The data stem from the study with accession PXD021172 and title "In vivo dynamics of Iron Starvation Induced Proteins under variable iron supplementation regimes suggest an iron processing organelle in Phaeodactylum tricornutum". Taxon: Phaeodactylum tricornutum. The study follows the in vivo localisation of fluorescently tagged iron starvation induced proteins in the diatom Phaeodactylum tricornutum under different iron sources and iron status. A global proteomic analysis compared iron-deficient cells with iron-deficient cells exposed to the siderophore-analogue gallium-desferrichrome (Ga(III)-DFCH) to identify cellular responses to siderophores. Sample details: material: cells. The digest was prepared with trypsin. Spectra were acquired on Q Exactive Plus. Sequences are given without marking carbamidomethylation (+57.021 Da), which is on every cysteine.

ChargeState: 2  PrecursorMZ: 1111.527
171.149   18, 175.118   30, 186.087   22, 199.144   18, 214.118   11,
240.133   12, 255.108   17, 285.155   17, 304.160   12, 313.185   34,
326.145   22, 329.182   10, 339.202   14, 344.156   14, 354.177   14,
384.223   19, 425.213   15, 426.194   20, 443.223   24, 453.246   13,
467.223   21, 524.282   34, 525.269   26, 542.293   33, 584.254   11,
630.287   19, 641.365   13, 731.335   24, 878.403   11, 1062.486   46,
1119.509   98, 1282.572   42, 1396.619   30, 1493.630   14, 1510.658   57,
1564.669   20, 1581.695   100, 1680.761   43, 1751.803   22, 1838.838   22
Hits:
- VVNASAVANNYGPSFTYYER (near certain, 99%)
Molecular formula: C100H144N26O32; Monoisotopic mass: 2221.0440 Da; Share of listed intensity explained: 86%; Order not shown by the fragments: P13-S14
Matched peaks:
171.149   18 <a2>, 175.118   30 <y1>, 186.087   22 <int(NA)>, 199.144   18 <b2>, 214.118   11 <int(VN)>,
240.133   12 <?>, 255.108   17 <?>, 285.155   17 <int(VNA)>, 304.160   12 <y2>, 313.185   34 <b3>,
326.145   22 <?>, 329.182   10 <int(ASAV)>, 339.202   14 <?>, 344.156   14 <int(NASA)>, 354.177   14 <?>,
384.223   19 <b4>, 425.213   15 <?>, 426.194   20 <?>, 443.223   24 <?>, 453.246   13 <b5-H2O>,
467.223   21 <y3>, 524.282   34 <b6-H2O>, 525.269   26 <b6-NH3>, 542.293   33 <b6>, 584.254   11 <?>,
630.287   19 <y4>, 641.365   13 <b7>, 731.335   24 <y5>, 878.403   11 <y6>, 1062.486   46 <y8>,
1119.509   98 <y9>, 1282.572   42 <y10>, 1396.619   30 <y11>, 1493.630   14 <y12-NH3>, 1510.658   57 <y12>,
1564.669   20 <y13-NH3>, 1581.695   100 <y13>, 1680.761   43 <y14>, 1751.803   22 <y15>, 1838.838   22 <y16>